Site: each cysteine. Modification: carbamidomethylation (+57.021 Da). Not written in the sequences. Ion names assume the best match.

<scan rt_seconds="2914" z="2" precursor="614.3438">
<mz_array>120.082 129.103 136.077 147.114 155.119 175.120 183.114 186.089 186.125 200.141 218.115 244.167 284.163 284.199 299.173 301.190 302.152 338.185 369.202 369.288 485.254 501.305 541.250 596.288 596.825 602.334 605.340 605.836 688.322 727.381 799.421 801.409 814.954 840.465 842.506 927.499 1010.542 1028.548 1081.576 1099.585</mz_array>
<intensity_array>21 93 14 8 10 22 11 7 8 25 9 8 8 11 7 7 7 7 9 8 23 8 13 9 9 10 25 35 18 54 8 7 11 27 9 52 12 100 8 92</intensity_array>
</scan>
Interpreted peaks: [(175.120, "y1 +R"), (338.185, "y2 +Y"), (485.254, "y3 +F"), (727.381, "y5 +LE"), (840.465, "y6 +I"), (927.499, "y7 +S"), (1028.548, "y8 +T"), (1099.585, "y9 +A"), (200.141, "b2 +KA"), (301.190, "b3 +T"), (501.305, "b5 +SI"), (596.288, "y4-H2O"), (1010.542, "y8-H2O"), (1081.576, "y9-H2O"), (183.114, "b2-NH3"), (284.163, "b3-NH3"), (605.340, "parent-H2O²⁺"), (605.836, "parent-NH3²⁺"), (120.082, "F immonium"), (136.077, "Y immonium")]
Potential peptides:
#1 KATSILEFYR	confident, 99%
Elemental formula: C57H90N14O16 | Precursor mass error: +5.8 ppm | Explained intensity: 67% | Bond coverage: 8 of 9 | Source protein: Large ribosomal subunit protein uL3m (MRPL3, P09001) | Position in protein: 157-166 | Species: Homo sapiens | Order not fixed by the main ion series: L6-E7

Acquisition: Biological source: Homo sapiens. Digestion: trypsin. The method of fragmentation was HCD.